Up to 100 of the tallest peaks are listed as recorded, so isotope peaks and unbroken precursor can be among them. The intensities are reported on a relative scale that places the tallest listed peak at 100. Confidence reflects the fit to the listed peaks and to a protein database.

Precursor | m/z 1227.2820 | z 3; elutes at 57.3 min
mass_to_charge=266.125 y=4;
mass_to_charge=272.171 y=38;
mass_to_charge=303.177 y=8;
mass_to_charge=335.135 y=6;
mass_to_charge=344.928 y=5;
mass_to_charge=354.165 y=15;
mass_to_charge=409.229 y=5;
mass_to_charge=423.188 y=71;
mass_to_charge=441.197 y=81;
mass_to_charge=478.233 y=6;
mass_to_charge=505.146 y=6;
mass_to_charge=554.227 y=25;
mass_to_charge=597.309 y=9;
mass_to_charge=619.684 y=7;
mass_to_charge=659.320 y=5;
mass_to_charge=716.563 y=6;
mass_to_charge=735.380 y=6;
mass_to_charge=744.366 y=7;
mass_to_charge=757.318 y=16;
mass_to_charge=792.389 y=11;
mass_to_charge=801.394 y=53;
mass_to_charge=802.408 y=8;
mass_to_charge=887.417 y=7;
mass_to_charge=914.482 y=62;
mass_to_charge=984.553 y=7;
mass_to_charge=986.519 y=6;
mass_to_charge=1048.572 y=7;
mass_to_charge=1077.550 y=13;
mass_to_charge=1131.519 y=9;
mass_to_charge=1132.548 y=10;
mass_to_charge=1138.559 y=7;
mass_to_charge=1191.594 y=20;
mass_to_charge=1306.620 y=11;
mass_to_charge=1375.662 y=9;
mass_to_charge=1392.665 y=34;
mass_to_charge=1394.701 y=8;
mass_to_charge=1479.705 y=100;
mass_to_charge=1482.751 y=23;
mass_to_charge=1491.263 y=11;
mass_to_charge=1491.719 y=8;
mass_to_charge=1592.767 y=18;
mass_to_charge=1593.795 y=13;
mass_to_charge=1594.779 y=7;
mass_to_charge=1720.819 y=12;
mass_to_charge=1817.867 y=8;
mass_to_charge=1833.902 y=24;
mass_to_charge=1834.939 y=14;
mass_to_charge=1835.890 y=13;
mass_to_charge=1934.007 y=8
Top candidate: [Gln->pyro-Glu]-QLESMQGPSVTVNHQKVIQLSSNNYLGFTSHPR (0.99)
Monoisotopic mass: 3678.8213 Da
Error: +0.8 ppm
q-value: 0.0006
Residues whose order the peaks leave open: Q1-E3, M5-G7, P8-H14, Q15-V17, S22-N23, T29-S30, P32-R33
Interpreted peaks:
ion	m/z
y2	272.171
y3	409.229
y5	597.309
y6	744.366
y7	801.394
y8	914.482
y9	1077.550
y10	1191.594
y12	1392.665
y13	1479.705
y14	1592.767
y15	1720.819
y16	1833.902
b3	354.165
b4	441.197
b7	757.318
b14	1491.719
y12-NH3	1375.662
b4-H2O	423.188
b5-H2O	554.227
int. HQ	266.125

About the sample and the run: Peptides were produced with trypsin as the protease.